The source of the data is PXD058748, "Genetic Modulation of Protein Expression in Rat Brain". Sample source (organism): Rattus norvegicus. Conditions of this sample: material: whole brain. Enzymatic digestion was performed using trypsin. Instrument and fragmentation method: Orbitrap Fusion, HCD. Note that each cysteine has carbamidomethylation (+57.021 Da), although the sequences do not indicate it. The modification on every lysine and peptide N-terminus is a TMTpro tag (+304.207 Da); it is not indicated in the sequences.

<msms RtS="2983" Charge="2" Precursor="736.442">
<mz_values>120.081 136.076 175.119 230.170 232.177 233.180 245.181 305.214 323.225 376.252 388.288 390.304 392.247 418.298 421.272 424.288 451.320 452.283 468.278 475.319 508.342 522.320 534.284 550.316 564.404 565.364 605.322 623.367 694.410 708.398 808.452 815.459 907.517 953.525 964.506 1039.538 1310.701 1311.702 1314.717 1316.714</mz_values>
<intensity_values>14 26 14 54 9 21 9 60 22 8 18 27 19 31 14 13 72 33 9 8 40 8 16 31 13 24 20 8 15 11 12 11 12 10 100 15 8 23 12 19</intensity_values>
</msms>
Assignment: FLENVNK
Posterior probability: 0.98
Close rivals: none found
Chemical formula: C55[13C]14H112N12[15N]4O18
Theoretical neutral mass: 1470.8692 Da
Intensity explained: 29%
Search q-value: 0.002
Observed mass: 1470.869 Da
Peak labels: y1 at 451.320; intact tag at 305.214; b1 at 452.283; b2 at 565.364; b3 at 694.410; F immonium at 120.081; a1 at 424.288; b4 at 808.452; b5 at 907.517